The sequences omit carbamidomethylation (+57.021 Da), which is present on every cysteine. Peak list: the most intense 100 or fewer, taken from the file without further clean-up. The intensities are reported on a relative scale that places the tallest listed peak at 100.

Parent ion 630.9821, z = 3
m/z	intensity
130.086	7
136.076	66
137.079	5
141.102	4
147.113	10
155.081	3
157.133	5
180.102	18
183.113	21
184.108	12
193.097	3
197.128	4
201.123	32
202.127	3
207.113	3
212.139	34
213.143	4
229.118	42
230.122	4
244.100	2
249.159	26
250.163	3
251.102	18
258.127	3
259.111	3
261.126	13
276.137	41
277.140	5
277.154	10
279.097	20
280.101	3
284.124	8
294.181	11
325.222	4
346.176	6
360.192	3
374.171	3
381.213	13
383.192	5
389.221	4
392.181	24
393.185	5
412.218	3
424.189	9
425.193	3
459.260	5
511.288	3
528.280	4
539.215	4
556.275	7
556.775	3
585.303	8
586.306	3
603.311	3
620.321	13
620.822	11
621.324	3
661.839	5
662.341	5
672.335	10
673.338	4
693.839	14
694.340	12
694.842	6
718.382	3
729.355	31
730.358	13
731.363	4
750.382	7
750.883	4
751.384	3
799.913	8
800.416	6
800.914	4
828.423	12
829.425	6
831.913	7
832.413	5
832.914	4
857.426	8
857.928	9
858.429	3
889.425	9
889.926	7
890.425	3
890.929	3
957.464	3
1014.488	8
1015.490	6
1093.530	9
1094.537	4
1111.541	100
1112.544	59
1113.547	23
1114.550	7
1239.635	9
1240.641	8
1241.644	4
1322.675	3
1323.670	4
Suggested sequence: IDYIM[Oxidation]KPGEVGSGFSFK
Match probability: 0.99
PTMs: oxidation on M5 | Elemental formula: C87H131N19O26S | Precursor mass error: +0.6 ppm | Cleavages seen: 16 of 16 | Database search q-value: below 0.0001 | Measured neutral mass: 1889.924 Da
Assignments: 147.11 [y1+]; 294.18 [y2+]; 381.21 [y3+]; 528.28 [y4+]; 585.30 [y5+]; 672.34 [y6+]; 729.36 [y7+]; 828.42 [y8+]; 957.46 [y9+]; 1014.49 [y10+]; 1111.54 [y11+]; 556.28 [y11++]; 1239.64 [y12+]; 620.32 [y12++]; 693.84 [y13++]; 750.38 [y14++]; 831.91 [y15++]; 889.43 [y16++]; 229.12 [b2+]; 392.18 [b3+]; 130.09 [y1-NH3+]; 277.15 [y2-NH3+]; 1093.53 [y11-H2O+]; 1322.68 [y13-CH4SO+]; 661.84 [y13-CH4SO++]; 718.38 [y14-CH4SO++]; 799.91 [y15-CH4SO++]; 857.43 [y16-CH4SO++]; 374.17 [b3-H2O+]; 201.12 [a2+]; 155.08 [int(PG)]; 251.10 [int(DY-CO)]; 261.13 [int(IM[Oxidation])]; 276.14 [int(M[Oxidation]K)]; 279.10 [int(DY)]; 284.12 [int(PGE)]; 383.19 [int(PGEV)]; 389.22 [int(IM[Oxidation]K)]; 412.22 [int(KPGE)]; 424.19 [int(YIM[Oxidation])]; 539.22 [int(DYIM[Oxidation])]; 136.08 [Imm-Y]; 137.08 [Imm-Y isotope]; 202.13 [a2+ isotope]; 230.12 [b2+ isotope]; 277.14 [int(M[Oxidation]K) isotope]; 280.10 [int(DY) isotope]; 393.19 [b3+ isotope]; 425.19 [int(YIM[Oxidation]) isotope]; 556.78 [y11++ isotope]; 586.31 [y5+ isotope]; 620.82 [y12++ isotope]; 621.32 [y12++ 2nd isotope]; 662.34 [y13-CH4SO++ isotope]; 673.34 [y6+ isotope]; 694.34 [y13++ isotope]; 694.84 [y13++ 2nd isotope]; 730.36 [y7+ isotope]; 731.36 [y7+ 2nd isotope]; 750.88 [y14++ isotope]; 751.38 [y14++ 2nd isotope]; 800.42 [y15-CH4SO++ isotope]; 800.91 [y15-CH4SO++ 2nd isotope]; 829.43 [y8+ isotope]; 832.41 [y15++ isotope]; 832.91 [y15++ 2nd isotope]; 857.93 [y16-CH4SO++ isotope]; 858.43 [y16-CH4SO++ 2nd isotope]; 889.93 [y16++ isotope]; 890.43 [y16++ 2nd isotope]; 890.93 [y16++ 3rd isotope]; 1015.49 [y10+ isotope]; 1094.54 [y11-H2O+ isotope]; 1112.54 [y11+ isotope]; 1113.55 [y11+ 2nd isotope]; 1114.55 [y11+ 3rd isotope]; 1240.64 [y12+ isotope]; 1241.64 [y12+ 2nd isotope]; 1323.67 [y13-CH4SO+ isotope]

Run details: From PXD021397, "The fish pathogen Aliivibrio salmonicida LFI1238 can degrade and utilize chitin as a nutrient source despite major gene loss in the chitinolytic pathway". Material from Aliivibrio salmonicida LFI1238 was analysed. Recorded for this sample: strain: LFI1238; medium: minimal medium with 1% beta-chitin as sole carbon source; time: mid-exponential phase. The peptides come from proteins digested with trypsin. Instrument = Q Exactive; fragmentation = HCD.